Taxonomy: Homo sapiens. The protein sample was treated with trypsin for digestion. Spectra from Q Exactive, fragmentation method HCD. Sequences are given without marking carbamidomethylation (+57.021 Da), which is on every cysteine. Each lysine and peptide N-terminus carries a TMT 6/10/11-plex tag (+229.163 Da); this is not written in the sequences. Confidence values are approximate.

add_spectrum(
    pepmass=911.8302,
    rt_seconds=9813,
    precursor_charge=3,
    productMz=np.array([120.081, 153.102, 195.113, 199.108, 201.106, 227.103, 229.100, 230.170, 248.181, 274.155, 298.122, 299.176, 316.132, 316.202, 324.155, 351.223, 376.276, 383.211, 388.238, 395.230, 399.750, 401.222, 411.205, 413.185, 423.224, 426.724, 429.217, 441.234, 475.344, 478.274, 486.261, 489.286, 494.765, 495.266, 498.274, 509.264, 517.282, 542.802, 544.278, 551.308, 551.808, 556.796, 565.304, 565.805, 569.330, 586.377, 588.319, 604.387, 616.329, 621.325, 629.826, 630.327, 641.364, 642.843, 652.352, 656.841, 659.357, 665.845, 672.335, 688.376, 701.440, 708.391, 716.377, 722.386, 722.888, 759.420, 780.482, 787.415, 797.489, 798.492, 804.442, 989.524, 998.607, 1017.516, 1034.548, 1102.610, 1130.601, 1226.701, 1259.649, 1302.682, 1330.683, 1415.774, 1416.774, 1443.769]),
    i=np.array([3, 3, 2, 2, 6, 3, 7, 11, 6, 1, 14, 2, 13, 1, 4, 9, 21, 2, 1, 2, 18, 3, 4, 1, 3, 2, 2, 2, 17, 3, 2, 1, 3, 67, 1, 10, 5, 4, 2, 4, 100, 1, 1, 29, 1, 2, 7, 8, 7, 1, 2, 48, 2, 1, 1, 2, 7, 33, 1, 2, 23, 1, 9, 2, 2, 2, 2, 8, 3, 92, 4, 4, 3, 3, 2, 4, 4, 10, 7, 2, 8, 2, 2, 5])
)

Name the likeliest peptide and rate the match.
{"GTEAAGAM[Oxidation]FLEAIPMSIPPEVK": "strong, 90%"}

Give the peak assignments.
F immonium 120.081; whole tag 230.170; internal-PMS-H2O 298.122; internal-PMS 316.132; internal-PPE 324.155; y(4)^2+ 351.223; y(1) 376.276; b(2) 388.238; internal-SIPP 395.230; y(5)^2+ 399.750; internal-PPEV 423.224; internal-IPMS 429.217; y(2) 475.344; a(3) 489.286; b(3) 517.282; y(3)-H2O 586.377; b(4) 588.319; y(3) 604.387; b(5) 659.357; y(4) 701.440; b(6) 716.377; a(7) 759.420; y(5)-H2O 780.482; b(7) 787.415; y(5) 798.492; y(7) 998.607; b(9)-CH4SO 1017.516; b(10)-CH4SO 1130.601; y(9) 1226.701; b(11)-CH4SO 1259.649; b(12)-CH4SO 1330.683; b(13)-CH4SO 1443.769

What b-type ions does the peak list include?
b2, b3, b4, b5, b6 and b7.

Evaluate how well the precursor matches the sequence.
The computed m/z is 911.8251; the error is therefore +5.6 ppm.

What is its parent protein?
Alpha-1-antitrypsin (SERPINA1, P01009), residues 368 to 389.